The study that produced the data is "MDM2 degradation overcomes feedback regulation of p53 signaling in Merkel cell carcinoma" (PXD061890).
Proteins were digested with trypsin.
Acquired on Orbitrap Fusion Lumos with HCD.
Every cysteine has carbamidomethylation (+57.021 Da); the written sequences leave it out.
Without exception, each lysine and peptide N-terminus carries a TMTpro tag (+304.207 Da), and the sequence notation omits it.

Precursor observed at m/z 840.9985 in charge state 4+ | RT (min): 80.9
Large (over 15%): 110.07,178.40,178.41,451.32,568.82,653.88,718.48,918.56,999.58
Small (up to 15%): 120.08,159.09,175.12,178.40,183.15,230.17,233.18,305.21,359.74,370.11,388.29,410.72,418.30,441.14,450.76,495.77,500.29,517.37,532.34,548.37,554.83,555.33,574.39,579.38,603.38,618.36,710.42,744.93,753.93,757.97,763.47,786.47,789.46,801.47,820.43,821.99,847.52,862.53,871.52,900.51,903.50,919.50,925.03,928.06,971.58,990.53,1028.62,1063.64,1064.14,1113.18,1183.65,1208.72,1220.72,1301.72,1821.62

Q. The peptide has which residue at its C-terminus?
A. K, lysine.

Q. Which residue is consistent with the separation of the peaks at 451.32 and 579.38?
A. It works out to 128.06, which fits glutamine (Q) (residue mass 128.06).

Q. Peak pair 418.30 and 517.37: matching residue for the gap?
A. The spacing of 99.07 matches valine (V), whose residue mass is 99.07.

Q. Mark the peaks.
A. 451.32 y(1) +K | 579.38 y(2) +Q | 918.56 y(5) +PEL | 821.99 y(8)^2 +EYK | 871.52 y(9)^2 +V | 928.06 y(10)^2 +L | 971.58 y(11)^2 +S | 1063.64 y(13)^2 +AL | 1113.18 y(14)^2 +V | 418.30 b(1) +L | 517.37 b(2) +V | 574.39 b(3) +G | 786.47 b(5) +PD | 900.51 b(6) +N | 999.58 b(7) +V | 568.82 b(8)^2 +H | 618.36 b(9)^2 +V | 653.88 b(10)^2 +A | 710.42 b(11)^2 +L | 753.93 b(12)^2 +S | 744.93 b(12)-H2O^2 | 801.47 b(13)-H2O^2 | 110.07 immonium H | 305.21 intact tag | 1064.14 y(13)^2 isotope

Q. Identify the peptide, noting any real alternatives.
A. LVGPDNVHVALSLVEYKPELQK
Est. probability: 99%

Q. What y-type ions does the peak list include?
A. y1, y2, y5, y8, y9, y10, y11, y13 and y14.

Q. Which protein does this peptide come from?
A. Structural maintenance of chromosomes protein 2 (SMC2, O95347), residues 597 to 618.

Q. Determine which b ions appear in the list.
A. b1, b2, b3, b5, b6, b7, b8, b9, b10, b11 and b12.